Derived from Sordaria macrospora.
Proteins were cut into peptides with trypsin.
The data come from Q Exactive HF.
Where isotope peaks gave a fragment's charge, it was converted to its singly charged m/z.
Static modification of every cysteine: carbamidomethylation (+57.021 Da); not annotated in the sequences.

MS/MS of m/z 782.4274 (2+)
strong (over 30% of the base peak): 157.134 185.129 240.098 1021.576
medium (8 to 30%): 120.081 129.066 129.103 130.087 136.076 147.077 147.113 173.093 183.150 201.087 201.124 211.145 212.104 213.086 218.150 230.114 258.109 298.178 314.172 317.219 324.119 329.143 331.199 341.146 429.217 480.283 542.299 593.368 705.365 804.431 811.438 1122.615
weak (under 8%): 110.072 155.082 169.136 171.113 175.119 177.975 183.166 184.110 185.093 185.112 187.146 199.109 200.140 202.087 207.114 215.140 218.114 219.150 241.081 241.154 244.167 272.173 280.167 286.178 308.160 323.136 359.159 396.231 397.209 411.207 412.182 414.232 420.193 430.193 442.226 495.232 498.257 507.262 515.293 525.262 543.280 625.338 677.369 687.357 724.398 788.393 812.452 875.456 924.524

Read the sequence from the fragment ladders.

The precursor sits at m/z 782.4274 with charge 2+, so the neutral mass is 1562.840 Da.

y-ion series, C-terminus onward, starting at 19.018 (water plus a proton):
y1 147.113: +128.095 = K
y2 218.150: +71.037 = A
y3 317.219: +99.069 = V
y4 480.283: +163.064 = Y
y5 593.368: +113.085 = L/I
y6 724.398: +131.030 = M
y7 811.438: +87.040 = S
y8 924.524: +113.086 = L/I
y9 1021.576: +97.052 = P
y10 1122.615: +101.039 = T
Subtract the last y ion from the whole peptide (MH+): 441.23 = residues not identified by this step

From the N-terminus, the b series, with one proton (1.007) as its origin:
b2 185.129: +184.122 = a gap that could be A + L/I
b3 314.172: +129.043 = E
b4 442.226: +128.054 = Q
b5 543.280: +101.054 = T

That gives {184.122}EQTPLSMLYVAK; these steps do not settle the rest. Each L may be isoleucine.

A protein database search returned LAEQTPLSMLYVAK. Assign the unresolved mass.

LA accounts for the 184.122 gap (calc. 184.121).
Total: 1562.838 Da calculated, 1562.840 Da from the precursor.

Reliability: 99%
Fragment ions:
147.113: y1+ +K
218.150: y2+ +A
317.219: y3+ +V
480.283: y4+ +Y
593.368: y5+ +L
724.398: y6+ +M
811.438: y7+ +S
924.524: y8+ +L
1021.576: y9+ +P
1122.615: y10+ +T
185.129: b2+ +LA
314.172: b3+ +E
442.226: b4+ +Q
543.280: b5+ +T
129.103: y1-H2O+
130.087: y1-NH3+
200.140: y2-H2O+
201.124: y2-NH3+
525.262: b5-H2O+
157.134: a2+
286.178: a3+
414.232: a4+
171.113: int. VA
173.093: int. AE-CO
183.150: int. PL-CO
199.109: int. TP
201.087: int. AE
211.145: int. PL
212.104: int. QT-H2O
230.114: int. QT
240.098: int. EQ-H2O
258.109: int. EQ
280.167: int. PLS-H2O
298.178: int. PLS
329.143: int. AEQ
341.146: int. EQT-H2O
359.159: int. EQT
429.217: int. PLSM
430.193: int. AEQT
507.262: int. MLYV
542.299: int. PLSML
705.365: int. PLSMLY
136.076: imm(Y)